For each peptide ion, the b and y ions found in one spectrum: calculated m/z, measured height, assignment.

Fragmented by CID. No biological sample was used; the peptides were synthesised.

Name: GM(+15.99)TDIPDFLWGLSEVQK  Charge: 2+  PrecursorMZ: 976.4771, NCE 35
275.171  1 = y2
306.112  5 = b3
374.240  20 = y3
421.139  30 = b4
503.282  22 = y4
530.295  4 = y9++
534.223  149 = b5
590.314  86 = y5
631.276  7 = b6
661.343  3 = y11++
703.398  29 = y6
709.869  34 = y12++
746.303  23 = b7
760.420  233 = y7
766.411  39 = y13++
823.925  6 = y14++
874.449  50 = y15++
893.371  39 = b8
946.499  163 = y8
947.966  94 = y16++
1006.455  54 = b9
1059.583  88 = y9
1192.534  127 = b10
1206.652  56 = y10
1249.556  14 = b11
1321.679  19 = y11
1362.640  65 = b12
1418.731  999 = y12
1449.672  18 = b13
1531.816  38 = y13
1578.714  16 = b14
1646.842  14 = y14
1677.783  20 = b15
1747.890  10 = y15
1805.841  27 = b16

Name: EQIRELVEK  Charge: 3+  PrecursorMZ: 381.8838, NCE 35
147.113  92 = y1
188.116  23 = y3++
244.658  36 = y4++
258.108  78 = b2
264.150  3 = b4++
276.155  97 = y2
309.179  18 = y5++
371.193  36 = b3
375.224  999 = y3
385.214  1 = b6++
387.229  306 = y6++
434.748  33 = b7++
443.771  141 = y7++
488.308  102 = y4
499.269  38 = b8++
507.801  164 = y8++
527.294  12 = b4
617.350  61 = y5
656.336  1 = b5
769.420  2 = b6
868.489  1 = b7
886.536  2 = y7

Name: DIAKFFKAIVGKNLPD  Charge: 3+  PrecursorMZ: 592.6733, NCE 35
229.118  90 = b2
231.098  270 = y2
288.163  1 = b5++
300.155  36 = b3
322.174  1 = y6++
344.182  24 = y3
361.697  1 = b6++
371.708  43 = y7++
425.745  7 = b7++
428.250  37 = b4
458.225  10 = y4
461.263  113 = b8++
463.769  24 = y9++
517.805  135 = b9++
527.816  43 = y10++
567.340  90 = b10++
575.319  201 = b5
586.320  22 = y5
643.341  467 = y6
659.898  85 = b12++
674.885  134 = y12++
716.919  49 = b13++
722.387  135 = b6
738.932  54 = y13++
742.409  484 = y7
773.461  999 = b14++
774.451  572 = y14++
821.988  8 = b15++
830.993  3 = y15++
850.482  127 = b7
855.493  88 = y8
921.519  48 = b8
926.531  70 = y9
1034.603  26 = b9
1133.672  25 = b10
1190.693  2 = b11
1318.788  8 = b12
1348.762  1 = y12

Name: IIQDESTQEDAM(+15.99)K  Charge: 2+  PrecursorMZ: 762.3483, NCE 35
227.175  41 = b2
294.148  52 = y2
355.234  111 = b3
365.185  96 = y3
419.684  2 = y7++
463.200  15 = y8++
470.261  82 = b4
480.212  267 = y4
527.721  12 = y9++
585.235  7 = y10++
599.304  186 = b5
609.255  334 = y5
649.264  999 = y11++
686.336  77 = b6
705.806  133 = y12++
737.313  183 = y6
787.383  37 = b7
838.361  264 = y7
915.442  133 = b8
925.393  549 = y8
1044.484  155 = b9
1054.436  181 = y9
1159.511  98 = b10
1169.463  433 = y10
1230.548  53 = b11
1297.521  192 = y11
1377.584  79 = b12
1410.605  3 = y12

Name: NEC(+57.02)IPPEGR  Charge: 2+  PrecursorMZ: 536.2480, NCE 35
175.119  10 = y1
232.140  17 = y2
244.093  49 = b2
278.148  5 = y5++
361.183  12 = y3
404.123  96 = b3
414.705  80 = y7++
458.236  238 = y4
479.227  46 = y8++
517.208  491 = b4
555.289  999 = y5
614.260  20 = b5
668.373  95 = y6
828.403  161 = y7
840.356  20 = b7
957.446  2 = y8

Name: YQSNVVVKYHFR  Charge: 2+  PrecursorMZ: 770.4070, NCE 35
292.129  165 = b2
322.187  111 = y2
379.161  85 = b3
425.240  47 = y6++
459.246  338 = y3
493.204  147 = b4
524.309  88 = y8++
541.287  58 = b9++
581.330  151 = y9++
592.273  352 = b5
609.817  49 = b10++
622.310  999 = y4
683.351  109 = b11++
688.875  192 = y11++
691.341  216 = b6
750.405  797 = y5
790.409  95 = b7
849.473  657 = y6
918.504  63 = b8
948.541  951 = y7
1047.610  214 = y8
1081.568  117 = b9
1161.653  100 = y9
1218.627  74 = b10
1248.685  363 = y10
1365.695  83 = b11

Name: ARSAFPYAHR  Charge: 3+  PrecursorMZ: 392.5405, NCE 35
114.576  1 = b2++
156.593  19 = y2++
158.092  2 = b3++
175.119  47 = y1
192.111  29 = y3++
193.611  1 = b4++
228.146  6 = b2
267.145  28 = b5++
273.643  4 = y4++
312.178  129 = y2
315.178  9 = b3
315.672  503 = b6++
322.169  999 = y5++
383.215  661 = y3
386.215  177 = b4
397.203  7 = b7++
431.222  2 = y7++
432.722  53 = b8++
474.738  11 = y8++
501.251  32 = b9++
533.283  717 = b5
546.278  280 = y4
552.789  1 = y9++
630.336  3 = b6
643.331  184 = y5
790.399  1 = y6
793.399  27 = b7
864.436  11 = b8

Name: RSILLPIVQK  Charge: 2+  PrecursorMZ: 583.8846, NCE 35
244.140  21 = b2
275.171  174 = y2
292.200  5 = b5++
340.726  207 = b6++
357.224  51 = b3
374.240  287 = y3
397.268  63 = b7++
446.803  64 = b8++
470.309  211 = b4
487.324  29 = y4
510.832  8 = b9++
584.377  8 = y5
680.445  28 = b6
697.461  58 = y6
793.529  819 = b7
810.545  32 = y7
892.598  999 = b8
923.629  19 = y8
1010.661  50 = y9
1020.656  421 = b9

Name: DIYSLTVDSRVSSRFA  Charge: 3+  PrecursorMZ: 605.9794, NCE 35
197.116  1 = y3++
229.118  55 = b2
237.123  10 = y2
284.148  3 = y5++
333.682  2 = y6++
392.182  19 = b3
393.224  12 = y3
455.249  58 = y8++
479.214  22 = b4
480.257  22 = y4
512.762  49 = y9++
562.296  88 = y10++
567.289  180 = y5
575.791  148 = b10++
592.298  21 = b5
612.820  66 = y11++
625.325  36 = b11++
666.357  31 = y6
668.841  18 = b12++
669.362  91 = y12++
693.345  15 = b6
712.878  207 = y13++
790.407  116 = b14++
792.414  13 = b7
794.410  999 = y14++
822.458  4 = y7
850.952  5 = y15++
863.942  81 = b15++
907.441  6 = b8
909.490  1 = y8
994.473  3 = b9
1024.517  4 = y9
1123.585  1 = y10
1150.574  14 = b10
1249.642  1 = b11

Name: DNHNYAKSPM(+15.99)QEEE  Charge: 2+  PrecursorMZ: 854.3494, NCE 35
277.103  20 = y2
367.136  153 = b3
406.146  33 = y3
422.191  5 = b7++
481.179  275 = b4
497.213  21 = y8++
514.233  9 = b9++
534.204  126 = y4
614.264  62 = y10++
644.242  546 = b5
671.285  49 = y11++
681.240  150 = y5
715.279  806 = b6
716.302  999 = b12++
739.814  198 = y12++
778.292  662 = y6
843.374  296 = b7
865.324  331 = y7

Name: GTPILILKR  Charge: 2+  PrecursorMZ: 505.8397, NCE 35
159.076  6 = b2
175.119  19 = y1
256.129  4 = b3
303.214  20 = y2
321.737  13 = y5++
369.213  11 = b4
378.279  3 = y6++
416.298  41 = y3
426.805  999 = y7++
477.329  9 = y8++
482.297  21 = b5
529.382  79 = y4
595.381  12 = b6
642.466  121 = y5
708.465  8 = b7
755.550  24 = y6
836.560  4 = b8
852.603  63 = y7

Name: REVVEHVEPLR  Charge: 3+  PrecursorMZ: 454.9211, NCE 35
144.605  1 = y2++
175.119  31 = y1
193.113  2 = b3++
193.132  2 = y3++
257.653  5 = y4++
286.151  7 = b2
288.203  2 = y2
307.169  10 = b5++
307.187  10 = y5++
375.698  999 = b6++
375.716  999 = y6++
385.219  318 = b3
385.256  318 = y3
425.233  195 = b7++
440.238  17 = y7++
484.288  46 = b4
489.754  156 = b8++
489.772  156 = y8++
514.298  419 = y4
538.280  43 = b9++
539.306  15 = y9++
594.822  48 = b10++
603.828  16 = y10++
613.330  680 = b5
613.367  680 = y5
750.389  138 = b6
750.426  138 = y6
849.458  9 = b7
879.468  5 = y7
978.500  12 = b8
978.537  12 = y8
1077.605  1 = y9

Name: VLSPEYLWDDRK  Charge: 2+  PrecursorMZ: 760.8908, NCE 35
213.160  2 = b2
300.192  29 = b3
303.214  115 = y2
397.245  2 = b4
416.719  4 = y6++
418.241  128 = y3
498.251  33 = y7++
526.287  14 = b5
533.268  82 = y4
562.772  33 = y8++
611.299  892 = y9++
654.815  999 = y10++
687.838  12 = b11++
689.350  41 = b6
711.357  109 = y11++
719.347  248 = y5
802.435  35 = b7
832.431  148 = y6
988.514  27 = b8
995.495  177 = y7
1103.541  41 = b9
1124.537  38 = y8
1218.568  50 = b10
1221.590  194 = y9
1308.622  129 = y10
1374.669  13 = b11
1421.706  3 = y11